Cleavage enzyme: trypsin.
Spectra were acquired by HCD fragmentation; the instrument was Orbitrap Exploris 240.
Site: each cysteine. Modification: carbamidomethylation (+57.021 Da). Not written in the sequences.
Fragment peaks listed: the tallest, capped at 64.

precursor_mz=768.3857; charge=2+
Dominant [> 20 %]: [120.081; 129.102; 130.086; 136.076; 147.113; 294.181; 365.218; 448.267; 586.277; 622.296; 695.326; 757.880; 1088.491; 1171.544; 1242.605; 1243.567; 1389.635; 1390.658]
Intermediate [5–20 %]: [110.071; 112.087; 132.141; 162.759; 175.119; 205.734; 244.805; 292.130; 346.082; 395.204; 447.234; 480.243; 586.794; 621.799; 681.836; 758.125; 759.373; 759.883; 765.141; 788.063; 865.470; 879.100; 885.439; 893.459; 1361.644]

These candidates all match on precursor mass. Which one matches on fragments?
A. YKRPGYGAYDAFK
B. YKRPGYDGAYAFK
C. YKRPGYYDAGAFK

Candidate A: YKRPGYGAYDAFK. Matched ions (b and y): 14 for A, 11 for B and 11 for C.

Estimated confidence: near certain
Assigned peaks: 112.087 (immonium R-NH3) | 120.081 (immonium F) | 129.102 (y1-H2O) | 130.086 (y1-NH3) | 136.076 (immonium Y) | 147.113 (y1) | 292.130 (internal-YGA) | 294.181 (y2) | 365.218 (y3) | 447.234 (b8++) | 448.267 (b3) | 480.243 (y4) | 586.277 (b10++) | 621.799 (b11++) | 622.296 (b11++ isotope) | 695.326 (b12++) | 759.373 (precursor-H2O++) | 759.883 (precursor-NH3++) | 865.470 (a8) | 893.459 (b8) | 1088.491 (y10) | 1171.544 (b10) | 1242.605 (b11) | 1389.635 (b12)